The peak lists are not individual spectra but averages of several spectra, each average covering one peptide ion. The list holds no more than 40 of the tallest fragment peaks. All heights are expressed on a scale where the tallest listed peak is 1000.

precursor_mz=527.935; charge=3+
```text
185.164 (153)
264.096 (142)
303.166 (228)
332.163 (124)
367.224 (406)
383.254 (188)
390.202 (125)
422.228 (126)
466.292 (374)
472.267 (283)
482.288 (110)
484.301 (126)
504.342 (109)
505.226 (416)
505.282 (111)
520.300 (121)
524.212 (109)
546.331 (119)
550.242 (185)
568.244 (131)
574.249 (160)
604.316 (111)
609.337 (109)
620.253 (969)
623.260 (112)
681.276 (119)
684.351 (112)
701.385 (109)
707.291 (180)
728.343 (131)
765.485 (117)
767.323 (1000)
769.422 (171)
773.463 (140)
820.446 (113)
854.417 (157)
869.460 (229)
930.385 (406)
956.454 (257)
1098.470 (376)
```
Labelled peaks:
- y6, 767.323
- y5, 620.253
- y4, 505.226
- b4-H2O, 367.224
- y7, 930.385
- y9, 1098.470
- b5-H2O, 466.292
- y2, 303.166
- b5, 484.301
- y3, 390.202
Best match: AVITVPAYFN(+0.98)DSQR [0.99]
Chemical formula: C71H108N18O23
Monoisotopic mass: 1580.7835 Da
Intensity explained: 50%
Stretches of unproven order: A1-V5, P6-A7, Q13-R14

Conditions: Sample source (organism): Zea mays. The spectra were recorded with CID fragmentation.